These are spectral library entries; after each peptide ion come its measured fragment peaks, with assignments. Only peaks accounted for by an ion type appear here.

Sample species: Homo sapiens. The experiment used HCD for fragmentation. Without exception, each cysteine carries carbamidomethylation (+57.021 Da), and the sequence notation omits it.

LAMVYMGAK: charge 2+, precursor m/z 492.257
129.07|0.014 = int GA
129.10|0.143 = y1-H2O
130.09|0.073 = y1-NH3
136.08|0.093 = imm. Y
147.11|0.108 = y1
157.13|0.598 = a2
175.09|0.043 = int AM-CO
185.13|0.438 = b2
200.14|0.031 = y2-H2O
203.08|0.037 = int AM
203.12|0.216 = int MV-CO
218.15|0.069 = y2
231.12|0.128 = int MV
235.14|0.028 = int VY-CO
260.11|0.025 = int MGA
263.14|0.035 = int VY
267.12|0.035 = int YM-CO
275.17|0.315 = y3
295.11|0.032 = int YM
302.15|0.053 = int AMV
316.17|0.091 = b3
352.13|0.086 = int YMG
394.18|0.114 = int MVY
400.20|0.026 = y7^2
406.21|0.337 = y4
423.17|0.048 = int YMGA
451.20|0.032 = int VYMG
465.22|0.028 = int AMVY
569.28|0.812 = y5
668.34|0.597 = y6
799.38|1.000 = y7
870.42|0.500 = y8
Conf.: 0.99

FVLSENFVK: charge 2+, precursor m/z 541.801
120.08|0.665 = imm. F
129.10|0.033 = y1-H2O
130.09|0.026 = y1-NH3
147.11|0.039 = y1
173.13|0.024 = int LS-CO
185.17|0.030 = int VL-CO
201.12|0.022 = int LS
213.16|0.022 = int VL
219.15|1.000 = a2
244.09|0.011 = int EN
246.18|0.040 = y2
247.15|0.370 = b2
262.12|0.012 = int NF
331.13|0.036 = int SEN
360.23|0.023 = b3
361.19|0.033 = int NFV
391.16|0.013 = int ENF
393.25|0.047 = y3
444.21|0.014 = int LSEN
478.20|0.058 = int SENF
507.30|0.071 = y4
636.34|0.065 = y5
673.33|0.023 = b6-NH3
690.35|0.031 = b6
723.37|0.362 = y6
818.44|0.035 = y7-H2O
836.46|0.827 = y7
935.53|0.076 = y8
Conf.: 0.99

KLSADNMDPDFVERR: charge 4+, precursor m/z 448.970
120.08|0.044 = imm. F
175.12|0.039 = y1
242.19|0.013 = b2
306.83|0.154 = y7^3
331.22|0.018 = y2
353.70|0.105 = y5^2
372.18|0.015 = b7-NH3^2
400.26|0.014 = b4
411.22|0.022 = y6^2
429.69|0.017 = b8-NH3^2
451.23|0.037 = y7-NH3^2
459.74|1.000 = y7^2
515.28|0.051 = b5
517.26|0.263 = y8^2
582.78|0.052 = y9^2
611.32|0.013 = b6-H2O
612.30|0.071 = b6-NH3
629.33|0.176 = b6
743.35|0.014 = b7-NH3
760.37|0.014 = b7
Conf.: 0.90

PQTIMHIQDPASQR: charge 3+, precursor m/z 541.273
110.07|0.215 = imm. H
175.12|0.088 = y1
187.14|0.046 = int TI-CO
198.12|0.083 = a2
215.14|0.063 = int TI
226.12|0.205 = b2
269.11|0.057 = int MH
279.65|0.046 = y5^2
327.17|0.059 = b3
346.17|0.033 = b6-NH3^2
354.68|0.170 = b6^2
382.19|0.042 = int IMH
390.21|0.042 = y3
440.25|0.037 = b4
461.25|0.041 = y4
475.25|0.036 = b8^2
483.23|0.067 = int TIMH
494.23|0.067 = int HIQD
526.27|0.130 = y9^2
532.76|0.075 = b9^2
535.27|0.048 = parent-H2O^3
535.60|0.098 = parent-NH3^3
553.28|0.031 = b5-H2O
558.30|1.000 = y5
571.29|0.060 = b5
591.79|0.068 = y10^2
648.33|0.056 = y11^2
673.32|0.172 = y6
690.34|0.045 = b6-H2O
698.85|0.209 = y12^2
708.35|0.109 = b6
753.88|0.043 = y13-H2O^2
754.37|0.160 = y13-NH3^2
784.36|0.052 = y7-NH3
801.38|0.293 = y7
914.47|0.177 = y8
1051.53|0.087 = y9
1182.56|0.035 = y10
Conf.: 0.99